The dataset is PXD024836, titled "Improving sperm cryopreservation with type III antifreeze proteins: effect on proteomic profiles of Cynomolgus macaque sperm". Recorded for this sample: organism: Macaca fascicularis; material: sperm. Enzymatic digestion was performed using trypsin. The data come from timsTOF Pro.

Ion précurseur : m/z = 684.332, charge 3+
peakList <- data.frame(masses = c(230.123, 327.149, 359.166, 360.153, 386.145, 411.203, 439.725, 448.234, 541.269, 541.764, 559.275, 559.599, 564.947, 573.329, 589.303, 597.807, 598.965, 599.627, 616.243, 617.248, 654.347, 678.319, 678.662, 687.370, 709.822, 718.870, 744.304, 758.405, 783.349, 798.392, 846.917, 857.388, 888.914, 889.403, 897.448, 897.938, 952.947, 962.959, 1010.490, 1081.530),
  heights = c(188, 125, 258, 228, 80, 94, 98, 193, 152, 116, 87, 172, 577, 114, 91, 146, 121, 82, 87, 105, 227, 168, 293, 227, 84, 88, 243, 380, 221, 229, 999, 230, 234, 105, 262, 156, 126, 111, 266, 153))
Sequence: QFT[Dehydrated]PC[Carbamidomethyl]QLLADHANSPNKK (fair)
Observed mass: 2049.974 Da
Peak annotations:
359.17: b3+
386.15: int. PC[Carbamidomethyl]Q
439.73: y8-NH3++
448.23: y8++
541.27: y10++
564.95: y15+++
573.33: y5+
597.81: y11++
616.24: b5+
654.35: y12++
678.66: precursor-NH3+++
687.37: y6+
744.30: b6+
758.41: y7+
783.35: b14++
798.39: y14++
846.92: y15++
857.39: b7+
952.95: b17++
1010.49: y9+
1081.53: y10+